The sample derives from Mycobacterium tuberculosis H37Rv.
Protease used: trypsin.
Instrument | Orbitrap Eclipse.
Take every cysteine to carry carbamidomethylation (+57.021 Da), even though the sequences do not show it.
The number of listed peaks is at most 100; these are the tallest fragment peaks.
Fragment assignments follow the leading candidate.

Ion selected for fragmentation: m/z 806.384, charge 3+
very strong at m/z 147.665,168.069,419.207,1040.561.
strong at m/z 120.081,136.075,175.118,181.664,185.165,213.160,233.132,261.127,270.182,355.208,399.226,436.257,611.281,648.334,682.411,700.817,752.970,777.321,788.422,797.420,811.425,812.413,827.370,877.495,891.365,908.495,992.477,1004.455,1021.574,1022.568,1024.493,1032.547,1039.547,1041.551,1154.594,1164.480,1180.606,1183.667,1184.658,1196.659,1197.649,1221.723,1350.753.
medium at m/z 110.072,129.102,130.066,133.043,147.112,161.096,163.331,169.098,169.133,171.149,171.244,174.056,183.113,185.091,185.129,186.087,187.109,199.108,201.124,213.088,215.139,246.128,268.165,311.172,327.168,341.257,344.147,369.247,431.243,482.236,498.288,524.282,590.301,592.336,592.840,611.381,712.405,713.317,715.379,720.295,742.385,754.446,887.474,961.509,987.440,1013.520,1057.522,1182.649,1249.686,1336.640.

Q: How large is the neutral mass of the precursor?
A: Mass (neutral) 2416.130 Da, computed as (m/z − 1.00728) × 3.

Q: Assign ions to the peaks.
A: {"y1 +R": 175.118, "y3 +PM(+15.99)": 419.207, "y6 +ADD": 720.295, "y7 +G": 777.321, "y8 +N": 891.365, "y9 +L": 1004.455, "y10 +C": 1164.480, "b2 +LV": 213.160, "b4 +EG": 399.226, "b5 +V": 498.288, "b6 +L": 611.381, "b7 +A": 682.411, "b10 +EID": 1039.547, "b11 +D": 1154.594, "y3-64": 355.208, "y7-64": 713.317, "y8-64": 827.370, "b10-18": 1021.574, "a2": 185.165, "int. GVL": 270.182, "int. IDD": 344.147, "C(cam) immonium": 133.043}

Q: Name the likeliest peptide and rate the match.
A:
1. LVEGVLAEIDDVCLNGADDPM(+15.99)R	confident

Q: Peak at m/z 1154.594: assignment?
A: m/z 1154.594 is b11: the first 11 residues (LVEGVLAEIDD), charge 1+.

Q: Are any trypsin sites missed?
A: Missed sites: 0.